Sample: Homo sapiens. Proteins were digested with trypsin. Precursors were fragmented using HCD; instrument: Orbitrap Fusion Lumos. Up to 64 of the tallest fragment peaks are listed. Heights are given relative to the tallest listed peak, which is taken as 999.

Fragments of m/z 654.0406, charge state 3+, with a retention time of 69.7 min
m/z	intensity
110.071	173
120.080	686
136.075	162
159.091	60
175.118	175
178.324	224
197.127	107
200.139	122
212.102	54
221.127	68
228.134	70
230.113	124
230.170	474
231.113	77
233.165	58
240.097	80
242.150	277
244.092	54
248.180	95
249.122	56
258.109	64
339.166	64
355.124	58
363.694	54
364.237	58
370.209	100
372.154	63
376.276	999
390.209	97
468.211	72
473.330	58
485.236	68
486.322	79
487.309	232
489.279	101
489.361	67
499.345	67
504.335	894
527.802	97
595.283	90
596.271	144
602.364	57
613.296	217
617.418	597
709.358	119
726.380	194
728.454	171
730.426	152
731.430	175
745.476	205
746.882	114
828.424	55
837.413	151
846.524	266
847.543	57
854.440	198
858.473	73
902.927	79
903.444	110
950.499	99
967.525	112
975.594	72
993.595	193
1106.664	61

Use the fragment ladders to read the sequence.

The neutral mass calculated from the precursor m/z 654.0406 and charge 3+ is 1959.100 Da.

y-ion ladder, read starting at the C-terminus, from H2O plus a proton (19.018):
y1 376.276: +357.258 = K(+229.16)
y2 504.335: +128.059 = Q
y3 617.418: +113.083 = L/I
y4 745.476: +128.058 = Q
y5 846.524: +101.048 = T
y6 993.595: +147.071 = F
y7 1106.664: +113.069 = L/I
Going from the last y ion to the whole peptide (MH+): 853.44 = a stretch of undetermined residues

Reading the b ions from the N-terminus, with a proton (1.007) as the start:
b2 242.150: +241.143 = possibly L/I + Q
b3 370.209: +128.059 = Q
b5 613.296: +243.087 = possibly D + Q, or E + N, or G + W
b6 726.380: +113.084 = L/I
b7 854.440: +128.060 = Q
b8 967.525: +113.085 = L/I

These steps get as far as [241.143]Q[243.087]LQLFTQLQK(+229.16), leaving the gaps open. Mass does not tell L from I, so L stands for either.

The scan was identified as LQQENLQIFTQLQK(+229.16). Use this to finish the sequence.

241.143 Da is LQ, whose residues add up to 241.143.
243.087 Da is EN, whose residues add up to 243.086.
The whole peptide comes to 1959.099 Da, against 1959.100 measured.

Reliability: firm
Fragment assignments: y1 at 376.276 | y2 at 504.335 | Imm-F at 120.080 | y3 at 617.418 | whole tag at 230.170 | b2 at 242.150 | y5 at 846.524 | y2-NH3 at 487.309 | b5 at 613.296 | y4 at 745.476 | b7 at 854.440 | b6 at 726.380 | y6 at 993.595 | y10++ at 731.430 | y4-NH3 at 728.454 | b7-NH3 at 837.413 | b5-NH3 at 596.271 | internal-TQ at 230.113 | internal-NL-CO at 200.139 | b6-NH3 at 709.358 | b8 at 967.525 | b3 at 370.209 | b8-NH3 at 950.499 | b5-H2O at 595.283 | internal-QE-H2O at 240.097 | y2-H2O at 486.322 | internal-FT-H2O at 231.113 | y6-H2O at 975.594 | internal-NL at 228.134 | internal-FT-CO at 221.127 | internal-QENL at 485.236 | internal-QE at 258.109 | internal-QEN at 372.154 | y7 at 1106.664 | internal-FT at 249.122 | internal-EN at 244.092 | internal-TQ-H2O at 212.102